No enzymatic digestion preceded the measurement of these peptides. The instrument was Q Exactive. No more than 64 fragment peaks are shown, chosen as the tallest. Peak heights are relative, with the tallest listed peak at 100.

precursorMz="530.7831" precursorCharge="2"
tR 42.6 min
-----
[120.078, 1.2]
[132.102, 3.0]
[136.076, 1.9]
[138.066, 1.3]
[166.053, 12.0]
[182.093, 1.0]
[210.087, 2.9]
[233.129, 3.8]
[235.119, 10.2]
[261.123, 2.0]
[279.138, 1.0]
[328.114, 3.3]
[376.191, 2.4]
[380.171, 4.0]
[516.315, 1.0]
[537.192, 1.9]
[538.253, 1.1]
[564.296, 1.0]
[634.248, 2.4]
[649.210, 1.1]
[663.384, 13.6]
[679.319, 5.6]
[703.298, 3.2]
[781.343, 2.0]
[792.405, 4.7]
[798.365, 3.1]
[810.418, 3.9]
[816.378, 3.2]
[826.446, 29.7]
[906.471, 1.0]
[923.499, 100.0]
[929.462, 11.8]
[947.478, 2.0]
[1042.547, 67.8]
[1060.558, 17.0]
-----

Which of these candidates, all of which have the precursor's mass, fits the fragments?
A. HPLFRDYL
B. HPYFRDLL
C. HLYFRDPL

Answer: B, HPYFRDLL.

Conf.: 0.99
Peak assignments: {"132.10": "y1", "516.32": "y4", "663.38": "y5", "826.45": "y6", "923.50": "y7", "235.12": "b2", "816.38": "b6", "929.46": "b7", "906.47": "y7-NH3", "380.17": "b3-H2O", "798.37": "b6-H2O", "1060.56": "parent", "233.13": "int(PY-CO)", "261.12": "int(PY)", "564.30": "int(PYFR)", "679.32": "int(PYFRD)", "792.41": "int(PYFRDL)", "136.08": "imm(Y)"}